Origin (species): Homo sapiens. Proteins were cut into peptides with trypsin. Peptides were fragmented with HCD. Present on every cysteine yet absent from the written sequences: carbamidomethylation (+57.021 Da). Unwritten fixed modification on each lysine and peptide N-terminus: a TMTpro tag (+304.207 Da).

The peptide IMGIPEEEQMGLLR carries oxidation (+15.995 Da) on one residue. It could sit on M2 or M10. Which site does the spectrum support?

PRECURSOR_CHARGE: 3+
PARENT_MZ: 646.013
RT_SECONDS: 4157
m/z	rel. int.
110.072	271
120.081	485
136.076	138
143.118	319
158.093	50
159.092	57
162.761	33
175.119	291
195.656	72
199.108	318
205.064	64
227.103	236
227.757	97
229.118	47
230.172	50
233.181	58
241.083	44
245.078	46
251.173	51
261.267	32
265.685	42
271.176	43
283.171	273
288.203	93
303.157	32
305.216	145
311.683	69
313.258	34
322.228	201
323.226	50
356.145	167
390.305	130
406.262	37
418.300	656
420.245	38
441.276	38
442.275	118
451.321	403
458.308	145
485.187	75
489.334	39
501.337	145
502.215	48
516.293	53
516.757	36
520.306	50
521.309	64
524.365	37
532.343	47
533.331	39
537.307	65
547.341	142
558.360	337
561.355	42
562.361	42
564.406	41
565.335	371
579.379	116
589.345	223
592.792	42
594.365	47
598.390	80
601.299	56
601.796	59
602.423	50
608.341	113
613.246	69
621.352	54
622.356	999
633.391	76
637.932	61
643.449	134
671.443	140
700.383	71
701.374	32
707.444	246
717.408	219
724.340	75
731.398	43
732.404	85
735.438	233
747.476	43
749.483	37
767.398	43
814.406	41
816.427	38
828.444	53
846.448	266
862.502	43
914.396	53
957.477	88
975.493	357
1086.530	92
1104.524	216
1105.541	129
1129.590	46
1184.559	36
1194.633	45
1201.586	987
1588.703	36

Modified at M2: IM[Oxidation]GIPEEEQMGLLR. Checked against b2 at 565.335, b3 at 622.356 and y10 at 1201.586: M2 fits, no fit for M10.

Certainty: very strong, 99%
Marked peaks:
- y1, 175.119
- y2, 288.203
- y4, 458.308
- y5, 589.345
- y6, 717.408
- y7, 846.448
- y8, 975.493
- y9, 1104.524
- y10, 1201.586
- y10++, 601.299
- b1, 418.300
- b2, 565.335
- b3, 622.356
- b4, 735.438
- y1-NH3, 158.093
- y2-NH3, 271.176
- y6-NH3, 700.383
- y7-H2O, 828.444
- y8-H2O, 957.477
- y9-H2O, 1086.530
- y10-NH3, 1184.559
- b2-CH4SO, 501.337
- b3-CH4SO, 558.360
- b4-CH4SO, 671.443
- a1, 390.305
- a3, 594.365
- a4, 707.444
- internal PE-CO, 199.108
- internal M[Oxidation]G, 205.064
- internal PE, 227.103
- internal PEE, 356.145
- internal PEEE, 485.187
- internal PEEEQ, 613.246
- tag ion, 305.216
- y10++ isotope, 601.796